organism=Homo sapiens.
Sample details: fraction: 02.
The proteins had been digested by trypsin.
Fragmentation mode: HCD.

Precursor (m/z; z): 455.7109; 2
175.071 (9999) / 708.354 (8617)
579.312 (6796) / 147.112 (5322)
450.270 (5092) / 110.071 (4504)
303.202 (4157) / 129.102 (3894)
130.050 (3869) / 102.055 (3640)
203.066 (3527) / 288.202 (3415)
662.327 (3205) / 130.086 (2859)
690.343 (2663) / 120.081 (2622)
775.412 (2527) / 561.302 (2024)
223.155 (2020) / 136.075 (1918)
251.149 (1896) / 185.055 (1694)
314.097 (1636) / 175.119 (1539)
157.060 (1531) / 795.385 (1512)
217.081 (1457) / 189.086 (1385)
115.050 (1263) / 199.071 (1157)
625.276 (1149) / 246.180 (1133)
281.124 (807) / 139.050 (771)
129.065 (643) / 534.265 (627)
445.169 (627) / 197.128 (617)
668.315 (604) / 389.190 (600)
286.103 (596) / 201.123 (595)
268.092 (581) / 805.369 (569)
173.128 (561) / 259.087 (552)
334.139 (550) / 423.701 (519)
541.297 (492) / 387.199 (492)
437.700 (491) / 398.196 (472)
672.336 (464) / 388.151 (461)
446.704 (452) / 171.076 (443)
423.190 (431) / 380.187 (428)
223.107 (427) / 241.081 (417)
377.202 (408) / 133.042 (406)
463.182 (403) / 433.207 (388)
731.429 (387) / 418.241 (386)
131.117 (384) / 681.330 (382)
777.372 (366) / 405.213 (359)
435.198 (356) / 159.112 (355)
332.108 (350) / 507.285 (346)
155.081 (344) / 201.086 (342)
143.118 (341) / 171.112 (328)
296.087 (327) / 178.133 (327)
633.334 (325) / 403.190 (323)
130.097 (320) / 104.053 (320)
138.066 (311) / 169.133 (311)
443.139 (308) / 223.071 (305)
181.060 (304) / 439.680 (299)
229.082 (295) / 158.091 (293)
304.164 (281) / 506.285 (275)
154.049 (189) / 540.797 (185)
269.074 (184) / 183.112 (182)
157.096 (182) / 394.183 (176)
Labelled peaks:
- imm E, 102.055
- imm F, 120.081
- y1-H2O, 129.102
- y1-NH3, 130.086
- y1, 147.112
- GV internal, 157.096
- a2, 175.071
- b2-H2O, 185.055
- SE-CO internal, 189.086
- SE-H2O internal, 199.071
- b2, 203.066
- SE internal, 217.081
- y2, 246.180
- y3, 303.202
- FGV internal, 304.164
- b3-H2O, 314.097
- b3, 332.108
- EFG internal, 334.139
- y7-H2O²⁺, 389.190
- y7²⁺, 398.196
- EFGV internal, 433.207
- b4-H2O, 443.139
- precursor-H2O²⁺, 446.704
- y4, 450.270
- EEFG internal, 463.182
- y5-H2O, 561.302
- y5, 579.312
- y6-H2O, 690.343
- y6, 708.354
- y7-H2O, 777.372
- y7, 795.385
Proposed peptide: DSEEFGVK
How sure: 99%
Competing matches: none close
Calculated mass: 909.4080 Da
Mass error: -0.8 ppm
Matched intensity: 59%
Cleavages seen: 7 of 7
From protein: Tight junction protein ZO-3 (TJP3, O95049)
Location: 202-209
Taxon: Homo sapiens
Precursor neutral mass: 909.407 Da
Stretches of unproven order: none